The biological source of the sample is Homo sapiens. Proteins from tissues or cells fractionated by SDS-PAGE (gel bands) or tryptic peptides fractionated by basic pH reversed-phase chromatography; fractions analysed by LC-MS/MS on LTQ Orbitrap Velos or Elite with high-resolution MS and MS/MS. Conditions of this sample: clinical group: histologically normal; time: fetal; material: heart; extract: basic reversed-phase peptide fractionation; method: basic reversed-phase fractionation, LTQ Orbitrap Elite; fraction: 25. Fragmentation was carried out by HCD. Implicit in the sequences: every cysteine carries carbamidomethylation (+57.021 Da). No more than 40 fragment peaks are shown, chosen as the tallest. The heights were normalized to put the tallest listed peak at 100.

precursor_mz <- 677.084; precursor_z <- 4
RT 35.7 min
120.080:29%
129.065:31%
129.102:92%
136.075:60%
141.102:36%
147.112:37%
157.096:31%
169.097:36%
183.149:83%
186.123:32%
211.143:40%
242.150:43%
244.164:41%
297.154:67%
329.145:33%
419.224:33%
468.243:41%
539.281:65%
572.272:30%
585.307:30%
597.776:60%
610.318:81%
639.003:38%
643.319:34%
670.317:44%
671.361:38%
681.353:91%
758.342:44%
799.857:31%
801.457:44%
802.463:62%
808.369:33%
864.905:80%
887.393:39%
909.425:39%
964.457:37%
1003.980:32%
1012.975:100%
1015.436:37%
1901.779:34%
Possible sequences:
* PLAGEAAAPAQLQNTEKQEDSHSGQK, 0.99
Chemical formula: C112H181N35O43
Theoretical neutral mass: 2704.3052 Da
Source protein: Xin actin-binding repeat-containing protein 1 (XIRP1, Q702N8)
Protein positions: 1003-1028
Species: Homo sapiens
Precursor neutral mass: 2704.307 Da
Order not fixed by the main ion series: P1-L2, A3-E5, A10-Q11, Q13-E16, S21-H22, S23-Q25
Annotated peaks:
129.065  int AG
129.102  y1-H2O
141.102  int AP-CO
147.112  y1
169.097  int AP
183.149  a2
211.143  b2
242.150  int QL
297.154  int PAQ
329.145  int AGEA
419.224  y4
468.243  b5
539.281  b6
572.272  y10++
610.318  b7
643.319  y6
681.353  b8
758.342  y7
799.857  y14-NH3++
808.369  y14++
864.905  y15++
887.393  y8
964.457  y17++
1003.980  y18-H2O++
1012.975  y18++
1015.436  y9